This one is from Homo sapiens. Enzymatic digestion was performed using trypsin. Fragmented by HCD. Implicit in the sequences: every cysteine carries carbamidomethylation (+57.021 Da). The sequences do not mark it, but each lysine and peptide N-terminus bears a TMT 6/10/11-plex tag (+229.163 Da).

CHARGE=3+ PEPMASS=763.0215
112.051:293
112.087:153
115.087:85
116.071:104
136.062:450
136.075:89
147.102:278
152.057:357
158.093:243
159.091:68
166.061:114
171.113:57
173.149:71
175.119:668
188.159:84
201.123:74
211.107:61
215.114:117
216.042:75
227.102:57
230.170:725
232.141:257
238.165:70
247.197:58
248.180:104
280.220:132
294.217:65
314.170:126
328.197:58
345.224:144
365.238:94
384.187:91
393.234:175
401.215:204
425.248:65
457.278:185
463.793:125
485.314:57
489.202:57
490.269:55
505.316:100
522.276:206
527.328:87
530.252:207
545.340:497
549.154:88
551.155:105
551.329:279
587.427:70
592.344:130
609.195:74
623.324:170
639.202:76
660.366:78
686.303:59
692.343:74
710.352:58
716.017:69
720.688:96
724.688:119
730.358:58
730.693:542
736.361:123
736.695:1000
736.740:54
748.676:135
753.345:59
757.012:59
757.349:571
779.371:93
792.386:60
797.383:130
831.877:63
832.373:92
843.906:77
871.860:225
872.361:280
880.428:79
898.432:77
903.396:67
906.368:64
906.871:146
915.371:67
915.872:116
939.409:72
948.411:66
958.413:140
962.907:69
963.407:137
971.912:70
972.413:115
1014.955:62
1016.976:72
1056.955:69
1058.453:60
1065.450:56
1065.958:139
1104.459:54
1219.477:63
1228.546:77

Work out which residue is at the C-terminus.
R, that is, arginine.

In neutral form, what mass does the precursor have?
2286.043 Da, obtained as 3 × (m/z − 1.00728).

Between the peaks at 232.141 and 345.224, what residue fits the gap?
The step is 113.083; leucine or isoleucine (L/I) has residue mass 113.084 and matches it.

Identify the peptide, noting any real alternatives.
YETSSTSAGDRY(ph)DSLLGR (99%)

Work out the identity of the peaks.
230.170: intact tag; 175.119: y1; 757.349: p-NH3(3+); 545.340: y5; 872.361: b13(2+) M+1; 232.141: y2; 158.093: y1-NH3; 871.860: b13(2+); 530.252: y8(2+); 522.276: b2; 393.234: b1; 623.324: b3; 112.087: immonium R-NH3; 906.871: b14-NH3(2+); 345.224: y3; 963.407: b15-NH3(2+); 797.383: b5; 215.114: y2-NH3; 915.872: b14(2+) M+1; 972.413: b15(2+) M+1; 365.238: a1; 779.371: b5-H2O; 136.075: immonium Y; 527.328: y5-H2O; 880.428: b6-H2O; 660.366: y6; 898.432: b6; 1228.546: b10; 216.042: immonium Y(ph); 692.343: b4-H2O; 939.409: y17-NH3(2+); 971.912: b15(2+); 1056.955: b17(2+); 962.907: b15-H2O(2+); 915.371: b14(2+); 903.396: y7; 906.368: b14-H2O(2+); 686.303: y12-H2O(2+); 757.012: p-H2O(3+); 710.352: b4; 328.197: y3-NH3; 730.358: p-H3PO4(3+)

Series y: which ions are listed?
y1, y2, y3, y5, y6, y7 and y8.